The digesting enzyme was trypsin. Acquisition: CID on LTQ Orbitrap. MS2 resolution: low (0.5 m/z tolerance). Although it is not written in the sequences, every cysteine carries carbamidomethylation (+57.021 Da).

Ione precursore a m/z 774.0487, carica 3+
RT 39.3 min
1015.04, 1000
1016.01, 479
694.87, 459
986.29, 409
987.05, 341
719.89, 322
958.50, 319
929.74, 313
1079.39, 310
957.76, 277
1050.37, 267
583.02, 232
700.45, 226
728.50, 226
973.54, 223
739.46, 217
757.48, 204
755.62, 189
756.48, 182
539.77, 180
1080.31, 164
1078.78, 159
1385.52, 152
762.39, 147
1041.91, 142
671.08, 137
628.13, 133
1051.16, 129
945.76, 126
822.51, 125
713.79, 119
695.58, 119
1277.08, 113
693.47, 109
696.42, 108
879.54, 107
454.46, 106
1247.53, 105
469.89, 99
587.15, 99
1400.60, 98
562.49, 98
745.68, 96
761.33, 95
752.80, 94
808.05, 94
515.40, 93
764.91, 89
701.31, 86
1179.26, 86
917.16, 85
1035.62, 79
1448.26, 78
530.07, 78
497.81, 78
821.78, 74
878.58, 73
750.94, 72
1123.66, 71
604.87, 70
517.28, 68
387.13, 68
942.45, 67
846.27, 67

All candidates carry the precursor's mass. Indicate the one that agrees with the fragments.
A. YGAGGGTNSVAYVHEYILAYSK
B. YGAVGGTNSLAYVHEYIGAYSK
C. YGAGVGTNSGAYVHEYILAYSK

It's A: YGAGGGTNSVAYVHEYILAYSK. Counting the matched b and y ions gives 15 for A, 8 for B and 12 for C.

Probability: 0.99
Matched peaks:
693.47,y11++
719.89,y21+++ or y12-H2O++
821.78,y14++
846.27,b10-H2O+
929.74,y16++
957.76,y17++
986.29,y8+
1015.04,y19++
1050.37,y20++
1079.39,y21++
1123.66,y9+
1385.52,y11+